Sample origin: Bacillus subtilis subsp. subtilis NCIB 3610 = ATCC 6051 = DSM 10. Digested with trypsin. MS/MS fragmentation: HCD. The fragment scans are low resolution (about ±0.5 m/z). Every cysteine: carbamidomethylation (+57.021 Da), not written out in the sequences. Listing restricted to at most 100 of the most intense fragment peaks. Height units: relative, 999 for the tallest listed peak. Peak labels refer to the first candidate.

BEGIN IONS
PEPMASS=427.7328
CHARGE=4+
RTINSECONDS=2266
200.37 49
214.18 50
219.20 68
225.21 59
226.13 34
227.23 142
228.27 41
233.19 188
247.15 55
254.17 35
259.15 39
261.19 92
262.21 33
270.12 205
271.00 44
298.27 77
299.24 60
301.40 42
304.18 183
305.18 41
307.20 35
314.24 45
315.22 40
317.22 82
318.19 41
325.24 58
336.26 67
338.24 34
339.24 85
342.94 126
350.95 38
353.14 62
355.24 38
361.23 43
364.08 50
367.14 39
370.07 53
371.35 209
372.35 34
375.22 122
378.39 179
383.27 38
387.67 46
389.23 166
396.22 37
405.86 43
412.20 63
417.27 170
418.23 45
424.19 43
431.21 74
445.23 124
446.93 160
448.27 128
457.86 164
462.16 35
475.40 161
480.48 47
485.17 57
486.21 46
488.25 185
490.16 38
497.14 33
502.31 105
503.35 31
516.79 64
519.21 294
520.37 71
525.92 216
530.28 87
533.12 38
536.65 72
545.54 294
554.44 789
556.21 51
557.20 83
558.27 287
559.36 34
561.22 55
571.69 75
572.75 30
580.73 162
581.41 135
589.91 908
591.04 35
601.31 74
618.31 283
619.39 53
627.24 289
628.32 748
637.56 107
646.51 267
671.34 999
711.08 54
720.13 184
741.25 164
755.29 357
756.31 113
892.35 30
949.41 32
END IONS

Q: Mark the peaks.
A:
361.23 y2
448.27 y3
519.21 y4
618.31 y5
755.29 y6
378.39 y6(2+)
892.35 y7
446.93 y7(2+)
949.41 y8
475.40 y8(2+)
525.92 y9(2+)
554.44 y10(2+)
589.91 y11(2+)
646.51 y12(2+)
720.13 y13(2+)
270.12 b3
417.27 b4
530.28 b5
371.35 b8-H2O(2+)
389.23 a4
502.31 a5
418.23 b4 isotope
520.37 y4 isotope
619.39 y5 isotope
756.31 y6 isotope

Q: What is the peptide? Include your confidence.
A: LGVFLAGTGHHVASWR
Confidence in the match: 0.99